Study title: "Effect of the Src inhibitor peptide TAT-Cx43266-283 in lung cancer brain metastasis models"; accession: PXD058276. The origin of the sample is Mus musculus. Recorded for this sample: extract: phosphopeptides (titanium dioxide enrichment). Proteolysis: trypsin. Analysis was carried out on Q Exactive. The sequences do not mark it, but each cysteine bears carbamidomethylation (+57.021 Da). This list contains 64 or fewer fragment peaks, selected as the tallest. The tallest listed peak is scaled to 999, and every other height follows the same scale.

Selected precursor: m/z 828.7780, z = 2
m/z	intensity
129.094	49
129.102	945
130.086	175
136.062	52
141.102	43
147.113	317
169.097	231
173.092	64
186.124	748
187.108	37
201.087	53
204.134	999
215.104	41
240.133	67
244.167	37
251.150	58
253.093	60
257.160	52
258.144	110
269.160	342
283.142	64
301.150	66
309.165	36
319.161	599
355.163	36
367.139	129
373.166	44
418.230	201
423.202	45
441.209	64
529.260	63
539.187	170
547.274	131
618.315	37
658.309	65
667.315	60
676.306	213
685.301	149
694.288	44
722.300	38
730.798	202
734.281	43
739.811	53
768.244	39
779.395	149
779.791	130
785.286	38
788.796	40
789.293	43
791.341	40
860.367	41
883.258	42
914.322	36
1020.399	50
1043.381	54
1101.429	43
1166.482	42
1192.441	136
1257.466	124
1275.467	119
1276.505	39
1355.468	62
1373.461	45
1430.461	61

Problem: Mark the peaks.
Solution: 147.113 y1 +K, 204.134 y2 +G, 319.161 y3 +D, 418.230 y4 +V, 547.274 y5 +E, 791.341 y7 +DE, 186.124 b2 +KG, 367.139 b3 +T(ph), 539.187 b5 +GD, 129.102 y1-18, 130.086 y1-17, 187.108 y2-17, 301.150 y3-18, 529.260 y5-18, 658.309 y6-18, 860.367 y8-98, 1020.399 y9-98, 1192.441 y11-98, 1373.461 y12-98, 169.097 b2-17, 269.160 b3-98, 441.209 b5-98, 768.244 b7-98, 883.258 b8-98, 779.791 parent-98(2+), 215.104 int(VD)

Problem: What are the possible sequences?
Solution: KGT(ph)GDCS(ph)DEEVDGK
Assignment confidence: 98%